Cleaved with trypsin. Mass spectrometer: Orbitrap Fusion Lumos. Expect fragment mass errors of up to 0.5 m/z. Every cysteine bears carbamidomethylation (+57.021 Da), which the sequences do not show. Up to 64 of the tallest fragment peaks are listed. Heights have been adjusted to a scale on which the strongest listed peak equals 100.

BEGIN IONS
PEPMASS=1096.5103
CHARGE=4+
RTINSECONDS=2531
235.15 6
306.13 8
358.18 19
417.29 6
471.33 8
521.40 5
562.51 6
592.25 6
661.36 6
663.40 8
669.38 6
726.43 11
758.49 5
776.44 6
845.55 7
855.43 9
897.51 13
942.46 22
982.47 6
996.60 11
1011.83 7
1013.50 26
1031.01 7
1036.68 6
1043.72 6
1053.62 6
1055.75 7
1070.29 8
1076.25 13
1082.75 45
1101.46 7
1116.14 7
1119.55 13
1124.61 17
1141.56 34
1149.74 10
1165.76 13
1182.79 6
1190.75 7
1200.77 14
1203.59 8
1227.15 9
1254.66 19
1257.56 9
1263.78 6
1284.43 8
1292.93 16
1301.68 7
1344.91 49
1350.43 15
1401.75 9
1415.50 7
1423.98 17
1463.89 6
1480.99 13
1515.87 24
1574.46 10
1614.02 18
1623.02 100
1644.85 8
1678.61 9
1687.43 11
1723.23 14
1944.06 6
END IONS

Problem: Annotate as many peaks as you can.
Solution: b3 358.18 | y3 417.29 | b4 471.33 | y5 669.38 | y6 726.43 | b7 776.44 | y7 855.43 | y8 942.46 | y27³⁺ 1011.83 | y9 1013.50 | y18²⁺ 1036.68 | y30-H2O³⁺ or y30-NH3³⁺ 1119.55 | y10 1141.56 | y21²⁺ 1200.77 | y32³⁺ 1203.59 | y33³⁺ 1227.15 | y11 1254.66 | y22²⁺ 1257.56 | y23²⁺ 1292.93 | y24²⁺ 1350.43 | y12 1401.75 | y25²⁺ or y38³⁺ 1423.98 | y26²⁺ 1480.99 | y13 1515.87 | y28²⁺ 1574.46 | y29-H2O²⁺ 1614.02 | y29²⁺ 1623.02 | y14 1644.85 | y30²⁺ 1687.43 | y31²⁺ 1723.23 | y17 1944.06

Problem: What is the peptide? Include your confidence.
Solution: LDEIYAAYAEPDADFDALAKEQGELENFIQASEGHDIER
How sure: 99%
Next best: nothing close